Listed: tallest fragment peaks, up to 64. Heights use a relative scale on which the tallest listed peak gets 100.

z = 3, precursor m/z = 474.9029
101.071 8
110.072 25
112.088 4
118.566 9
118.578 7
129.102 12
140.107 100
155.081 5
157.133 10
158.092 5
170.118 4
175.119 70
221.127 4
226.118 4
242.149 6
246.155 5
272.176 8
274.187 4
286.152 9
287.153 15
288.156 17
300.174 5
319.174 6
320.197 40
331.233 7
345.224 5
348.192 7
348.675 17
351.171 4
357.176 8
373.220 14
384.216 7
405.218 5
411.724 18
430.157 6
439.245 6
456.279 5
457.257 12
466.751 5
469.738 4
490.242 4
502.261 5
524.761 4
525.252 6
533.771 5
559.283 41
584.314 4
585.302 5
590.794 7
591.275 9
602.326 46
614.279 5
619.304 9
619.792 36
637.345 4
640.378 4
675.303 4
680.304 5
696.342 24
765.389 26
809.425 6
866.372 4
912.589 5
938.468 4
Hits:
1. K(prop)GDQELHGEPTR 85%
Mods: propionylation on K1; Molecular formula: C59H95N19O22; Calculated mass: 1421.6899 Da; Precursor mass error: -2.1 ppm; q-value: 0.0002; From protein: Cell adhesion molecule 3 (CADM3, Q8N126); Neutral mass: 1421.687 Da; Order not fixed by the main ion series: P10-T11
Ions assigned: {"y1": 175.119, "y3": 373.220, "y4": 502.261, "y5": 559.283, "y6": 696.342, "y6++": 348.675, "y7": 809.425, "y7++": 405.218, "y8": 938.468, "y8++": 469.738, "y9++": 533.771, "y10++": 591.275, "y11++": 619.792, "b2": 242.149, "b3": 357.176, "b5": 614.279, "y1-NH3": 158.092, "y9-H2O++": 524.761, "y9-NH3++": 525.252, "a1": 157.133, "int. GDQE": 430.157, "imm. Q": 101.071, "imm. H": 110.072, "imm. R-NH3": 112.088}

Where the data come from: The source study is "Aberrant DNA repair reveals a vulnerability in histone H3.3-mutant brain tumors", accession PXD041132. This one is from Homo sapiens. Sample conditions: strain: U2OS; material: cells (histone gel bands from total extract). For digestion, trypsin was used. Fragmentation: HCD; instrument: Q Exactive HF.